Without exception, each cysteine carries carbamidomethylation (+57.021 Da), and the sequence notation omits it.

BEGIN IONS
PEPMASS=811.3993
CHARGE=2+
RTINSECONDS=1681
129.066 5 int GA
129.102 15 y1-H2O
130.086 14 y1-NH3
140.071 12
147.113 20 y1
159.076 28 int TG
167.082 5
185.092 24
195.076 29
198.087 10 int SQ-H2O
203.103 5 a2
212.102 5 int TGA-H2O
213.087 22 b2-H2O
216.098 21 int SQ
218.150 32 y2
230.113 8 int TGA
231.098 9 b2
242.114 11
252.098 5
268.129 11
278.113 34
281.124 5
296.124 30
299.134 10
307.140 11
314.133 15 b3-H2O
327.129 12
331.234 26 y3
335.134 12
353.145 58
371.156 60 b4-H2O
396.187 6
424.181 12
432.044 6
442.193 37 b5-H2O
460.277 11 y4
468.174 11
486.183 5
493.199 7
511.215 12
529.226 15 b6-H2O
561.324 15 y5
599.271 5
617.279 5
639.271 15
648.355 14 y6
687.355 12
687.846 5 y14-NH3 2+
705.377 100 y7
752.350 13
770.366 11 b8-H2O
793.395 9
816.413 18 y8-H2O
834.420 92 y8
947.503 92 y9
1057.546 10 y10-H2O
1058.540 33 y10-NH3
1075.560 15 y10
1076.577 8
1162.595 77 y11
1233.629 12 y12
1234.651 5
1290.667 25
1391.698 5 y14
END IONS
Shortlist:
- ETTGASQLEGSTEIAK | near certain
Matched intensity: 67%; Bonds covered: 13 of 15; Source protein: Aprataxin and PNK-like factor (APLF, Q8IW19); Location: 139-154

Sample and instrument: Species of origin: Homo sapiens. Note that fragmentation was by HCD.